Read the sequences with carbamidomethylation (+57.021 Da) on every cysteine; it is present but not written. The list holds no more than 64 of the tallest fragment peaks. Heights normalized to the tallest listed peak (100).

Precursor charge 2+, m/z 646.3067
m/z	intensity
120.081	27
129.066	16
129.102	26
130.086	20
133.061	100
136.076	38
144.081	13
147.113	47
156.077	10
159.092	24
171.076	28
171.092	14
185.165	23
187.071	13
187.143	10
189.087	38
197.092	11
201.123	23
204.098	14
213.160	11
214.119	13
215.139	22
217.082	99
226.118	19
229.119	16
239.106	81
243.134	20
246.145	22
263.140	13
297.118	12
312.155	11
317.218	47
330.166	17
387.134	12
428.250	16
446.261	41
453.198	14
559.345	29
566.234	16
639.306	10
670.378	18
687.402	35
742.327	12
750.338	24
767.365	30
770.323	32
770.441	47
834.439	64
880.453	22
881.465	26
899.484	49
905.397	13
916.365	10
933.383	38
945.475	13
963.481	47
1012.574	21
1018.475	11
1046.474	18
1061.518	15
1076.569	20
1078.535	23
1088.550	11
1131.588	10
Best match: ANDHQGFYLLN
P(correct): 99%
PTMs: none; Calculated monoisotopic mass: 1290.5993 Da; Error: -0.4 ppm; Share of listed intensity explained: 21%; Organism: Homo sapiens; Observed mass: 1290.599 Da; Peptide ends: one end was not made by the enzyme
Identified fragments:
133.061,y(1)
246.145,y(2)
566.234,b(5)
770.323,b(7)
933.383,b(8)
1046.474,b(9)
229.119,y(2)-NH3
916.365,b(8)-NH3
742.327,a(7)
905.397,a(8)
1018.475,a(9)
120.081,imm. F
136.076,imm. Y

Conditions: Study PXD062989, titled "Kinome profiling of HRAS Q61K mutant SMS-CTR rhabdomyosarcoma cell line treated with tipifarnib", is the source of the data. organism=Homo sapiens. Sample details: strain: SMS-CTR; material: rhabdomyosarcoma cell line; genotype: HRAS Q61K mutant; extract: multiplexed kinase inhibitor bead enrichment. Digested with trypsin. These are HCD spectra acquired on Q Exactive HF.